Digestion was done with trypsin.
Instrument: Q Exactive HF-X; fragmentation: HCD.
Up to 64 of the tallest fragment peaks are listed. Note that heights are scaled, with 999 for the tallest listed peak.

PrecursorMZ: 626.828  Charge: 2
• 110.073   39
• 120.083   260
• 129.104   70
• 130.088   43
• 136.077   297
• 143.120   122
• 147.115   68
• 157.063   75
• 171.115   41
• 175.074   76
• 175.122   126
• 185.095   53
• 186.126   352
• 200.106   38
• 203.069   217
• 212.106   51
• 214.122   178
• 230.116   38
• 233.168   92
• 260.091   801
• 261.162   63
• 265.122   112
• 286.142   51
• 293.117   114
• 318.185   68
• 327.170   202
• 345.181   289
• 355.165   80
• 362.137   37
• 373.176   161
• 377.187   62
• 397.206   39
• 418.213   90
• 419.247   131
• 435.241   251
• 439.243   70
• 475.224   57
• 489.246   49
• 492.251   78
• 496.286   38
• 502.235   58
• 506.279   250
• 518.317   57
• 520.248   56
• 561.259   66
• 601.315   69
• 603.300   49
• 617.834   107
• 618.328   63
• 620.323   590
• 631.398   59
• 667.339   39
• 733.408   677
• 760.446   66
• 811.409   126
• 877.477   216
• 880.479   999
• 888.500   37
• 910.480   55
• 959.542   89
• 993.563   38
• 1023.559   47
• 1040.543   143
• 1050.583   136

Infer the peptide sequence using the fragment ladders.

The uncharged mass of the precursor at m/z 626.828 (2+) is 1251.641 Da.

y ions read from the C-terminal end; the starting point is water plus a proton (19.018):
y1 175.122: +156.104 = R
y3 435.241: +260.119 = a gap that may be L/I + M(+15.99), or P + Y (this step gives no order)
y4 506.279: +71.038 = A
y5 620.323: +114.044 = N
y6 733.408: +113.085 = L/I
y7 880.479: +147.071 = F
y8 993.563: +113.084 = L/I
y9 1050.583: +57.020 = G
Last y ion to MH+: 202.07 = a gap that may be A + M, or C + V, or D + S (this step gives no order)

b series, read from the N-terminus, starting from a proton (1.007):
b2 203.069: +202.062 = a gap that may be A + M, or C + V, or D + S (this step gives no order)
b3 260.091: +57.022 = G
b4 373.176: +113.085 = L/I
b5 520.248: +147.072 = F

Combined: (202.062 Da)GLFLNA(260.119 Da)R. These steps give only the mass of each gap. Any L could be I.

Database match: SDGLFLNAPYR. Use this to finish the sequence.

202.062 Da is SD, whose residues add up to 202.059.
260.119 Da is PY, whose residues add up to 260.116.
Calculated mass 1251.625 Da; observed 1251.641 Da.

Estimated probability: 99%
Peak identities:
175.12 y1
435.24 y3
506.28 y4
620.32 y5
733.41 y6
880.48 y7
993.56 y8
1050.58 y9
203.07 b2
260.09 b3
373.18 b4
520.25 b5
418.21 y3-17
603.30 y5-17
355.17 b4-18
502.24 b5-18
175.07 a2
345.18 a4
492.25 a5
143.12 internal-GL-28
171.12 internal-GL
233.17 internal-LF-28
261.16 internal-LF
286.14 internal-DGL
318.19 internal-GLF
120.08 Imm-F
136.08 Imm-Y